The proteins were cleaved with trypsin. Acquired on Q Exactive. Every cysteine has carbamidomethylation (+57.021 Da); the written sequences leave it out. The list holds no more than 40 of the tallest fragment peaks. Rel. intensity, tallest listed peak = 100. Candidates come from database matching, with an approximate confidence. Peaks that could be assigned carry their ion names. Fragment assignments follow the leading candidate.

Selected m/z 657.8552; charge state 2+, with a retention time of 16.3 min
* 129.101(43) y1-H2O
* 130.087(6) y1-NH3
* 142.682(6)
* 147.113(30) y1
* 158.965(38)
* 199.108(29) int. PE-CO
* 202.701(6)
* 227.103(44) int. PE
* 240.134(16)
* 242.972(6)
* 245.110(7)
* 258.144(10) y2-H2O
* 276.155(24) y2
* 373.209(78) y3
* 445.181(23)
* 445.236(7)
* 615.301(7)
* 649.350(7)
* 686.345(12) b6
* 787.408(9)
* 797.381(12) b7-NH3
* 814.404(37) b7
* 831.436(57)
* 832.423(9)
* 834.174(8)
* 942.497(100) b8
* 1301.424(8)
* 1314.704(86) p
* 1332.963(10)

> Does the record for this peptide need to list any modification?
No reportable modification.

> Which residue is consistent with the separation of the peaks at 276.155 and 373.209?
Gap: 97.054 | Match: proline (P) | Residue mass: 97.053

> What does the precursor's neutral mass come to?
1313.696 Da, found by subtracting 1.00728 from the m/z and multiplying the difference by 2.

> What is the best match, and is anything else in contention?
- RDEITAQKPEK (99%)

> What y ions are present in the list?
y1, y2 and y3.

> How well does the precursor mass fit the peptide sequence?
Calculation gives m/z 657.8542, hence an error of +1.5 ppm.

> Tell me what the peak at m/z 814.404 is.
m/z 814.404 is labelled b7, which refers to the first 7 residues (RDEITAQ), charge 1+.

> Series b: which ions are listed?
b6, b7 and b8.